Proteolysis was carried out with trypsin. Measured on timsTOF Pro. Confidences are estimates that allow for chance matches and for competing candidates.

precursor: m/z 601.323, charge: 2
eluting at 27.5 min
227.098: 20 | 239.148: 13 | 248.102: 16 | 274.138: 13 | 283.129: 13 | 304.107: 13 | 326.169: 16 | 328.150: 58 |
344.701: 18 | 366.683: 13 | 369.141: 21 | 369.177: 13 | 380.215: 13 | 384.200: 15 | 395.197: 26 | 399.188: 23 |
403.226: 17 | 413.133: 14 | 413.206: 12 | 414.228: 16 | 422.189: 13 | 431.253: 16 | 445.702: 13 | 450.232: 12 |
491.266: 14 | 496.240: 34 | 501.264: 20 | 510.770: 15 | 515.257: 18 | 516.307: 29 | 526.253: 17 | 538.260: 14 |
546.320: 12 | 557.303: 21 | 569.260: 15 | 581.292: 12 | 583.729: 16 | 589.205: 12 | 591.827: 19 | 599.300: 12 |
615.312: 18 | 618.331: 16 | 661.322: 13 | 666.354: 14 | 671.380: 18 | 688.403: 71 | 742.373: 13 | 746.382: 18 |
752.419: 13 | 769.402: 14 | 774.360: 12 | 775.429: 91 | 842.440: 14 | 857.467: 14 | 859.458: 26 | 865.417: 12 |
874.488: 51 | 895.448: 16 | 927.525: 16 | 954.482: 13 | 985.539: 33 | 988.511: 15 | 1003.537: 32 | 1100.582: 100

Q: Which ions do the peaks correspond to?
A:
ion	m/z
y3 +QQK	403.23
y4 +L	516.31
y6 +TA	688.40
y6^2	344.70
y7 +S	775.43
y8 +V	874.49
y9 +E	1003.54
y10 +P	1100.58
b3 +TPE	328.15
y6-17	671.38
y8-17	857.47
y9-18	985.54
b5-18	496.24
int PEV	326.17

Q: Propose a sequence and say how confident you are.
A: TPEVSTALQQK, probability 0.98

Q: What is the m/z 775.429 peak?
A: m/z 775.429 is identified as y7, representing the last 7 residues (STALQQK), charge 1+.

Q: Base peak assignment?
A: The peak at m/z 1100.582 comes from y10, that is, the last 10 residues (PEVSTALQQK), charge 1+.

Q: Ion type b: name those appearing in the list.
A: b3.

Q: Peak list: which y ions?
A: y3, y4, y6, y7, y8, y9 and y10.